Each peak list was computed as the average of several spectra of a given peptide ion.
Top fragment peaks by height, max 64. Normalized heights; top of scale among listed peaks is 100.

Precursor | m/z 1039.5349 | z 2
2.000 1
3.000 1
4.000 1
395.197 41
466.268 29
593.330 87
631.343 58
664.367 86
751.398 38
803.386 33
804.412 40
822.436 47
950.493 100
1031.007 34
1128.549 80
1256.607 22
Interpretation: VASHVVASAQPVEGDGGVGSVR
Assignment confidence: fairly high
Cleavages seen: 8 of 21
Stretches of unproven order: V1-H4, P11-E13, G14-D15, G16-R22
Fragment ions: 395.197 b4, 593.330 b6, 631.343 y7, 664.367 b7, 751.398 b8, 803.386 y9, 822.436 b9, 950.493 b10, 1031.007 precursor-NH3++, 1128.549 y12, 1256.607 y13

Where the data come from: Derived from Zea mays. Precursors were fragmented using CID.